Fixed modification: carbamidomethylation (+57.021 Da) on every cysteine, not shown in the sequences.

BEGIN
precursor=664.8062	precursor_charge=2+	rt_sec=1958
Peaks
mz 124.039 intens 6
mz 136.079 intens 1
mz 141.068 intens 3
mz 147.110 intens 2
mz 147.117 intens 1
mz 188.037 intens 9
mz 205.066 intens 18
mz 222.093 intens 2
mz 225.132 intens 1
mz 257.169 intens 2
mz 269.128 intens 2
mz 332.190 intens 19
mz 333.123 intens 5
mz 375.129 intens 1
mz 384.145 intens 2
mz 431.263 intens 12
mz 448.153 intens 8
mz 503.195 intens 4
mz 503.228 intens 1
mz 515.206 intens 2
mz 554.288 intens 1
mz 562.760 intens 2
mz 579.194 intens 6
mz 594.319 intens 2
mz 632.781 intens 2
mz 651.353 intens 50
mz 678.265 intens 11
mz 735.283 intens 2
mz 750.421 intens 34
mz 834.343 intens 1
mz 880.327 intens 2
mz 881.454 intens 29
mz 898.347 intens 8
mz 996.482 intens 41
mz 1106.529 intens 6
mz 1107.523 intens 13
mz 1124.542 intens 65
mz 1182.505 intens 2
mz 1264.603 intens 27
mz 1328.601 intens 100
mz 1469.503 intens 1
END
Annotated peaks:
mz,ion
147.110,y1
332.190,y3
431.263,y4
594.319,y5
651.353,y6
750.421,y7
881.454,y8
996.482,y9
1124.542,y10
205.066,b2
333.123,b3
448.153,b4
579.194,b5
678.265,b6
735.283,b7
898.347,b8
1182.505,b11
1106.529,y10-H2O
1107.523,y10-NH3
141.068,b2-CH4SO
834.343,b8-CH4SO
880.327,b8-H2O
1328.601,parent
Sequence: GM[Oxidation]QDMVGYVGQK, probability 99%
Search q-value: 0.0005 | Observed mass: 1327.598 Da | Order not shown by the fragments: G1-M2, G10-Q11

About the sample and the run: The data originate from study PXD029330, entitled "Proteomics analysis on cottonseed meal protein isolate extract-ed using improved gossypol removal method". Sample source (organism): Gossypium hirsutum. Sample details: material: cottonseed meal protein isolate; treatment: gossypol removal (phosphoric acid in ethanol). Digest: trypsin. Analysis was carried out on TripleTOF 6600.